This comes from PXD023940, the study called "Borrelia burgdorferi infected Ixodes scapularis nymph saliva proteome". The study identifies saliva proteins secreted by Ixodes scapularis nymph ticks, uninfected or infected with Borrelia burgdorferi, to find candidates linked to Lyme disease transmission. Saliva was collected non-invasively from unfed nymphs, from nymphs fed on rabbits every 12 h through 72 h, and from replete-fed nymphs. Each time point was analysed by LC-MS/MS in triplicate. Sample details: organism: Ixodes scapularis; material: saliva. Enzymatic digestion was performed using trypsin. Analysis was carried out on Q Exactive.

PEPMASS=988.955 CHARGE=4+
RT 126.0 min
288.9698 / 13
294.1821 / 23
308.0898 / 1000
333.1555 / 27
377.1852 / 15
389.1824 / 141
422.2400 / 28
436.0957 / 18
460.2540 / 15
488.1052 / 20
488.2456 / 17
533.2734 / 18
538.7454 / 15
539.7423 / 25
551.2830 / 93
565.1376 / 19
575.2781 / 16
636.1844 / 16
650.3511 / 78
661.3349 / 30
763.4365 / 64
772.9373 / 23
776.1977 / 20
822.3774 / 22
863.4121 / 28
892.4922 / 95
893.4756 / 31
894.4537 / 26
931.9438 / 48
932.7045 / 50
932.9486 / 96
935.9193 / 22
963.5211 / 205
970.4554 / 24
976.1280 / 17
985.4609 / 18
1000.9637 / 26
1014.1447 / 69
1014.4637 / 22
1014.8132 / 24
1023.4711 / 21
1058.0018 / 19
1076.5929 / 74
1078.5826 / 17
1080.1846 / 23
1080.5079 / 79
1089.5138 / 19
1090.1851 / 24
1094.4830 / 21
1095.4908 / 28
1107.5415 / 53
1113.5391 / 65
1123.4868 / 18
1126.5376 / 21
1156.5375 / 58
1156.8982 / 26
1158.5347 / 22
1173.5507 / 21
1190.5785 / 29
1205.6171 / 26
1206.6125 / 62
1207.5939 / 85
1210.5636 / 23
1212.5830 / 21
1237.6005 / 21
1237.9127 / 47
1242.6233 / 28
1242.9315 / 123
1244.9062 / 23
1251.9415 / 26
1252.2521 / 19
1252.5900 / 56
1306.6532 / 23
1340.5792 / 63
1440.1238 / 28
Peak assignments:
  294.18 y2
  333.16 b3
  377.19 FTQ internal
  422.24 y3
  436.10 C[Carbamidomethyl]C[Carbamidomethyl]D internal
  533.27 y4-H2O
  551.28 y4
  565.14 C[Carbamidomethyl]C[Carbamidomethyl]DE internal
  650.35 y5
  661.33 b6
  763.44 y6
  892.49 y7
  935.92 b16-NH3++
  963.52 y8
  1000.96 b17++
  1076.59 y9
  1089.51 y18-NH3++
  1252.59 y21-H2O++
Best hit: NAFTQVC[Carbamidomethyl]GDYFKEPTELLC[Carbamidomethyl]C[Carbamidomethyl]DEAQIAELVEQFK (90%)
Calculated mass: 3951.8005 Da
Share of listed intensity explained: 24%
From protein: Niemann-Pick type C1 domain-containing protein, putative (8052633, B7PQ15)
Measured neutral mass: 3951.791 Da
Order not fixed by the main ion series: N1-F3, T4-V6, C7-L17, L18-Q24, F32-K33